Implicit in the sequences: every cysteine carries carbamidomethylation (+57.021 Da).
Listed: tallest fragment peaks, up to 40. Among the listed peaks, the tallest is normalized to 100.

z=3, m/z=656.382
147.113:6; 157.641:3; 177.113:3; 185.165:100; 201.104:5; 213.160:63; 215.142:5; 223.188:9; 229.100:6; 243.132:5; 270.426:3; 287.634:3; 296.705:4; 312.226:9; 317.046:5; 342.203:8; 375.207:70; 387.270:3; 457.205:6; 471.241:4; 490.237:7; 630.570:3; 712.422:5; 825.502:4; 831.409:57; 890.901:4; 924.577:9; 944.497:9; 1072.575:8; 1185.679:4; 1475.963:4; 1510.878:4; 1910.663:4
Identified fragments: y1 +K (147.113); y3 +PM (375.207); y4 +D (490.237); y7 +PMI (831.409); y8 +I (944.497); y9 +K (1072.575); y10 +L (1185.679); b2 +LV (213.160); b3 +V (312.226); a2 (185.165); PM-CO internal (201.104); PM internal (229.100); LE internal (243.132); VLE internal (342.203)
Peptide: LVVLELDLKIPMIDPMK, very strong
Theoretical neutral mass: 1966.1247 Da
Matched intensity: 80%
Cleavages seen: 9 of 16
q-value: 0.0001
Organism: Nitrososphaera viennensis
Measured neutral mass: 1966.124 Da
Stretches of unproven order: L1-V2, L4-D7, P11-I13, P15-M16

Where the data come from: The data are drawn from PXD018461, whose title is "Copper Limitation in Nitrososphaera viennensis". Sampled organism(s): Nitrososphaera viennensis EN76. Recorded for this sample: strain: EN76; material: cells; treatment: copper limitation (TETA chelator); time: 13 days; extract: TRIzol protein extract. Digested with trypsin. Instrument of acquisition: Q Exactive Plus. Multiply charged fragments may be listed at their singly charged m/z, since the data were charge-deconvoluted.